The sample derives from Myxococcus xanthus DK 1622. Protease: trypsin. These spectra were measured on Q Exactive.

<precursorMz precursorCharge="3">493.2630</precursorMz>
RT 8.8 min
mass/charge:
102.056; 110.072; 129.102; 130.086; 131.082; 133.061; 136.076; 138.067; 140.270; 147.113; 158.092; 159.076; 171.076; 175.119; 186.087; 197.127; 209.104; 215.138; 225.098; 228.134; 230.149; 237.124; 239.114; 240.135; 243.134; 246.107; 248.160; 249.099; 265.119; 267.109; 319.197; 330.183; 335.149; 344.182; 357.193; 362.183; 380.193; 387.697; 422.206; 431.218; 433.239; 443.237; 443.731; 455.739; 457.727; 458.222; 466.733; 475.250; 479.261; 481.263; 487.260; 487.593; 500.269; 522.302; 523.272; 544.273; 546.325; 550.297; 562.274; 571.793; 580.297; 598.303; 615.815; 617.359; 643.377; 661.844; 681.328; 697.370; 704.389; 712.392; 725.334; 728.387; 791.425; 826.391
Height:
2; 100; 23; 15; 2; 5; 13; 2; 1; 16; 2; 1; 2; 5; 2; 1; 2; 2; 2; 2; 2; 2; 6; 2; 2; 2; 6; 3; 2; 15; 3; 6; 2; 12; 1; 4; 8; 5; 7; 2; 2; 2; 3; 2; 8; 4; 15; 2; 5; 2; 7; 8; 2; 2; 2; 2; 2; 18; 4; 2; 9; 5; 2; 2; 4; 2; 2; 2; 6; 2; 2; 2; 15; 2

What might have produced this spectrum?
HELVAHSSAINATK
ID confidence: near certain, 99%

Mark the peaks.
- 110.072: H immonium
- 129.102: y1-H2O
- 550.297: b5
- 147.113: y1
- 267.109: b2
- 130.086: y1-NH3
- 466.733: b9^2
- 791.425: y8
- 344.182: b6^2
- 580.297: b11^2
- 457.727: b9-H2O^2
- 487.593: parent-NH3^3
- 380.193: b3
- 422.206: b8-H2O^2
- 487.260: parent-H2O^3
- 704.389: y7
- 239.114: a2
- 248.160: y2
- 387.697: b7^2
- 479.261: b4
- 362.183: b3-H2O
- 319.197: y3
- 249.099: b2-H2O
- 209.104: internal AH
- 617.359: y6
- 228.134: internal IN
- 433.239: y4
- 240.135: b4^2
- 523.272: b10^2
- 131.082: internal SA-CO
- 522.302: a5
- 158.092: internal NA-CO
- 500.269: y10^2
- 243.134: internal EL
- 215.138: internal EL-CO
- 186.087: internal NA
- 246.107: internal SSA
- 102.056: E immonium
- 546.325: y5
- 431.218: b8^2
- 230.149: y2-H2O
- 455.739: y9-H2O^2
- 225.098: internal HS
- 615.815: b12^2
- 159.076: internal SA